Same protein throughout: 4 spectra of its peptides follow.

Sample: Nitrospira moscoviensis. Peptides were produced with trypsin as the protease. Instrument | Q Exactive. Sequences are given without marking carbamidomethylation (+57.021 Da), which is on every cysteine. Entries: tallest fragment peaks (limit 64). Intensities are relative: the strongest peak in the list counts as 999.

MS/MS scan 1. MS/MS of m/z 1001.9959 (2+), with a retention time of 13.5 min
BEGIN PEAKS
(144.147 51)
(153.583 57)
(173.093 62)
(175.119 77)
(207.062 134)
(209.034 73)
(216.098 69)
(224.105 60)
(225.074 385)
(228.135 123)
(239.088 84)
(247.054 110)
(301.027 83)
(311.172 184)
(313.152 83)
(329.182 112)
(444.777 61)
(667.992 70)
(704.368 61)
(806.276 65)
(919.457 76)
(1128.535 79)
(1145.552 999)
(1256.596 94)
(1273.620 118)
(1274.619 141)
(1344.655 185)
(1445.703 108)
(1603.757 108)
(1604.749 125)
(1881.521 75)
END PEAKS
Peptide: LNTAGTTAQPENTTNNTVR
P(correct): 99%
Fragment ions:
BEGIN PEAKS
(144.147 51) unknown
(153.583 57) unknown
(173.093 62) TA internal
(175.119 77) y1
(207.062 134) unknown
(209.034 73) unknown
(216.098 69) NT internal
(224.105 60) unknown
(225.074 385) unknown
(228.135 123) b2
(239.088 84) unknown
(247.054 110) unknown
(301.027 83) unknown
(311.172 184) b3-H2O
(313.152 83) unknown
(329.182 112) b3
(444.777 61) unknown
(667.992 70) unknown
(704.368 61) y6
(806.276 65) unknown
(919.457 76) y8
(1128.535 79) y10-NH3
(1145.552 999) y10
(1256.596 94) y11-NH3
(1273.620 118) y11
(1274.619 141) y11 iso1
(1344.655 185) y12
(1445.703 108) y13
(1603.757 108) y15
(1604.749 125) y15 iso1
(1881.521 75) unknown
END PEAKS

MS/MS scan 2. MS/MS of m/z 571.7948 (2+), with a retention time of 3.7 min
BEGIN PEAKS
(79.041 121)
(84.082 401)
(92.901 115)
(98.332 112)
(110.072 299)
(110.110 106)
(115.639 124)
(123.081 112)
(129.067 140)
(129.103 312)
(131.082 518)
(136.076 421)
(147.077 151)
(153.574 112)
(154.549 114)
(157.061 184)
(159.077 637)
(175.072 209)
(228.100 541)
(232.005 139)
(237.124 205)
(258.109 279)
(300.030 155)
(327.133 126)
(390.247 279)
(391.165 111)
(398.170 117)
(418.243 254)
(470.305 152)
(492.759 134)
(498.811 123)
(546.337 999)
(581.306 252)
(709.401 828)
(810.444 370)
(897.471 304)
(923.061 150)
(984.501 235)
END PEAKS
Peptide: ASSSTYGVSRK
P(correct): 99%
Fragment ions:
BEGIN PEAKS
(79.041 121) unknown
(84.082 401) imm(K-NH3)
(92.901 115) unknown
(98.332 112) unknown
(110.072 299) unknown
(110.110 106) unknown
(115.639 124) unknown
(123.081 112) unknown
(129.067 140) unknown
(129.103 312) y1-H2O
(131.082 518) a2
(136.076 421) imm(Y)
(147.077 151) SS-CO internal
(153.574 112) unknown
(154.549 114) unknown
(157.061 184) SS-H2O internal
(159.077 637) b2
(175.072 209) SS internal
(228.100 541) b3-H2O
(232.005 139) unknown
(237.124 205) unknown
(258.109 279) unknown
(300.030 155) unknown
(327.133 126) unknown
(390.247 279) y3
(391.165 111) unknown
(398.170 117) unknown
(418.243 254) unknown
(470.305 152) unknown
(492.759 134) y9++
(498.811 123) unknown
(546.337 999) y5
(581.306 252) unknown
(709.401 828) y6
(810.444 370) y7
(897.471 304) y8
(923.061 150) unknown
(984.501 235) y9
END PEAKS

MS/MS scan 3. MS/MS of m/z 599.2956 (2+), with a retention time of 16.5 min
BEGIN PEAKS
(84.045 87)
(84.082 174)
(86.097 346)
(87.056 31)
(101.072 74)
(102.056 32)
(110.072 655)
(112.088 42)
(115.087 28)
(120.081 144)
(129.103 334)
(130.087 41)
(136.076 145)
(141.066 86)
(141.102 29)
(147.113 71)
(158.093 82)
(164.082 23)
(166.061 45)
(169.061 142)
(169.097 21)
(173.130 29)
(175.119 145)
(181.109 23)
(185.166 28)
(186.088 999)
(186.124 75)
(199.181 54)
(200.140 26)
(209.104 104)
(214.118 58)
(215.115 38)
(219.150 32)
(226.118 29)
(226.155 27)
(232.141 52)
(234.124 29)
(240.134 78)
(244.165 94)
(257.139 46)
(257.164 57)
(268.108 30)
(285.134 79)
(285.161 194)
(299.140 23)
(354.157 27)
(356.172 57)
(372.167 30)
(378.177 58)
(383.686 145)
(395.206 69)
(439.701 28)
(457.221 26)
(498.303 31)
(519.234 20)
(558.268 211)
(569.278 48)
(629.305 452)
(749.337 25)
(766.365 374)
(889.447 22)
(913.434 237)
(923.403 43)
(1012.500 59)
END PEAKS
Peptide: ANVFHAYYGR
P(correct): 99%
Fragment ions:
BEGIN PEAKS
(84.045 87) unknown
(84.082 174) unknown
(86.097 346) unknown
(87.056 31) imm(N)
(101.072 74) unknown
(102.056 32) unknown
(110.072 655) imm(H)
(112.088 42) imm(R-NH3)
(115.087 28) unknown
(120.081 144) imm(F)
(129.103 334) unknown
(130.087 41) unknown
(136.076 145) imm(Y)
(141.066 86) unknown
(141.102 29) unknown
(147.113 71) unknown
(158.093 82) a2
(164.082 23) unknown
(166.061 45) unknown
(169.061 142) b2-NH3
(169.097 21) unknown
(173.130 29) unknown
(175.119 145) y1
(181.109 23) HA-CO internal
(185.166 28) unknown
(186.088 999) b2
(186.124 75) NV-CO internal
(199.181 54) unknown
(200.140 26) unknown
(209.104 104) HA internal
(214.118 58) NV internal
(215.115 38) y2-NH3
(219.150 32) unknown
(226.118 29) unknown
(226.155 27) unknown
(232.141 52) y2
(234.124 29) unknown
(240.134 78) unknown
(244.165 94) unknown
(257.139 46) FH-CO internal
(257.164 57) a3
(268.108 30) unknown
(285.134 79) FH internal
(285.161 194) unknown
(299.140 23) unknown
(354.157 27) unknown
(356.172 57) FHA internal
(372.167 30) HAY internal
(378.177 58) y3-NH3
(383.686 145) y6++
(395.206 69) y3
(439.701 28) unknown
(457.221 26) y7++
(498.303 31) unknown
(519.234 20) FHAY internal
(558.268 211) y4
(569.278 48) unknown
(629.305 452) y5
(749.337 25) y6-NH3
(766.365 374) y6
(889.447 22) unknown
(913.434 237) y7
(923.403 43) unknown
(1012.500 59) y8
END PEAKS

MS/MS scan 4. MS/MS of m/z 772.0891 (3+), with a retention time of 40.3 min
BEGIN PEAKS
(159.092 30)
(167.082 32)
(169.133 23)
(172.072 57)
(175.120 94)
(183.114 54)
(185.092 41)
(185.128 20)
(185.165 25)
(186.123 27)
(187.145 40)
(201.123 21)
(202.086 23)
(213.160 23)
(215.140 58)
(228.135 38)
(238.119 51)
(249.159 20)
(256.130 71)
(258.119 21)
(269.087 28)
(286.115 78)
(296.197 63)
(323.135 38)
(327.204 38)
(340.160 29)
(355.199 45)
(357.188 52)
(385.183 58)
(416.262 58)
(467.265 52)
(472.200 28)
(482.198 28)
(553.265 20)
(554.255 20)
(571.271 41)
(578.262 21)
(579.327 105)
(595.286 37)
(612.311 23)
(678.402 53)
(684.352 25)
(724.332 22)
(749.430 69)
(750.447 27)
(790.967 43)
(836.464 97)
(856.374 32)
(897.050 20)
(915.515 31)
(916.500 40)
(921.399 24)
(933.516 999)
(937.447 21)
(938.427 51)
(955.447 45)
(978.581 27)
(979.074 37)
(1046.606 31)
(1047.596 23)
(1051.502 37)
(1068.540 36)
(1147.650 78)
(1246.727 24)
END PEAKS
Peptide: GNNVNLEDVLVTIPSAVYGALR
P(correct): 99%
Fragment ions:
BEGIN PEAKS
(159.092 30) unknown
(167.082 32) PS-H2O internal
(169.133 23) unknown
(172.072 57) b2
(175.120 94) y1
(183.114 54) VT-H2O internal
(185.092 41) PS internal
(185.128 20) AL internal
(185.165 25) VL-CO internal
(186.123 27) unknown
(187.145 40) TI-CO internal
(201.123 21) VT internal
(202.086 23) unknown
(213.160 23) VL internal
(215.140 58) TI internal
(228.135 38) NL internal
(238.119 51) PSA-H2O internal
(249.159 20) unknown
(256.130 71) PSA internal
(258.119 21) a3
(269.087 28) b3-NH3
(286.115 78) b3
(296.197 63) unknown
(323.135 38) unknown
(327.204 38) VNL internal
(340.160 29) unknown
(355.199 45) PSAV internal
(357.188 52) a4
(385.183 58) b4
(416.262 58) y4
(467.265 52) y9++
(472.200 28) unknown
(482.198 28) b5-NH3
(553.265 20) unknown
(554.255 20) unknown
(571.271 41) unknown
(578.262 21) unknown
(579.327 105) y5
(595.286 37) b6-NH3
(612.311 23) b6
(678.402 53) y6
(684.352 25) unknown
(724.332 22) b7-NH3
(749.430 69) y7
(750.447 27) unknown
(790.967 43) unknown
(836.464 97) y8
(856.374 32) b8
(897.050 20) unknown
(915.515 31) y9-H2O
(916.500 40) y9-NH3
(921.399 24) unknown
(933.516 999) y9
(937.447 21) b9-H2O
(938.427 51) b9-NH3
(955.447 45) b9
(978.581 27) unknown
(979.074 37) unknown
(1046.606 31) y10
(1047.596 23) unknown
(1051.502 37) b10-NH3
(1068.540 36) b10
(1147.650 78) y11
(1246.727 24) y12
END PEAKS

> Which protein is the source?
Putative TonB-dependent siderophore receptor (NITMOv2_3447, A0A0K2GG49).

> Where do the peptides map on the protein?
ASSSTYGVSRK (140-150), GNNVNLEDVLVTIPSAVYGALR (158-179), ANVFHAYYGR (542-551), LNTAGTTAQPENTTNNTVR (566-584).

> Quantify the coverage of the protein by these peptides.
Of 807 residues, they cover 62 (8%).